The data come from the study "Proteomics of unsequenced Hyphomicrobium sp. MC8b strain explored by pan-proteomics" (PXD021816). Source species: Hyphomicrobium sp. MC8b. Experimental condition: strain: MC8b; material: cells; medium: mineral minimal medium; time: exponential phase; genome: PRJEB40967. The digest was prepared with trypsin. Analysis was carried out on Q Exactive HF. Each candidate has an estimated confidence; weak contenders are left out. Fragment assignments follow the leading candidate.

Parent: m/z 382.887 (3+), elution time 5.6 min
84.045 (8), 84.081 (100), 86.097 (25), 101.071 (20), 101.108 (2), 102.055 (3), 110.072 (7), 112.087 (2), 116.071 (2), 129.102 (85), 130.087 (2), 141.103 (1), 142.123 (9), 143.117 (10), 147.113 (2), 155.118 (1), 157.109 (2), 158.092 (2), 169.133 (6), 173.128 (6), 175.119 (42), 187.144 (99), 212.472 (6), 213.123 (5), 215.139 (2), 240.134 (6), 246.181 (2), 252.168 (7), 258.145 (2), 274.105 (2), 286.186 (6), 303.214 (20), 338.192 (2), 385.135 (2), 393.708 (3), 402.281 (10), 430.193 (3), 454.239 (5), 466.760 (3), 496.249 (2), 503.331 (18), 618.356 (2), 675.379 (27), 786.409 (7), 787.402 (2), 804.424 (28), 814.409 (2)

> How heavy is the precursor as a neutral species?
M = (m/z − 1.00728) × 3 = 1145.639 Da.

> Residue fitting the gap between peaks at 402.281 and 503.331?
The peaks are 101.050 apart, matching threonine (T) with residue mass 101.048.

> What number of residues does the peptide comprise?
Peptide length = 10 residues.

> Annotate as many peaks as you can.
  175.12 y1 +R
  303.21 y2 +K
  402.28 y3 +V
  503.33 y4 +T
  252.17 y4(2+)
  618.36 y5 +D
  675.38 y6 +G
  338.19 y6(2+)
  804.42 y7 +E
  466.76 y8(2+) +K
  215.14 b2 +TI
  157.11 y1-H2O
  158.09 y1-NH3
  286.19 y2-NH3
  786.41 y7-H2O
  787.40 y7-NH3
  393.71 y7-H2O(2+)
  187.14 a2
  240.13 int(KE-H2O)
  258.15 int(KE)
  274.11 int(GDT)
  430.19 int(KEGD)
  84.05 imm. E-H2O
  84.08 imm. K-NH3
  86.10 imm. L/I
  101.11 imm. K
  102.06 imm. E
  112.09 imm. R-NH3

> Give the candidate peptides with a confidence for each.
1. TIKEGDTVKR (high)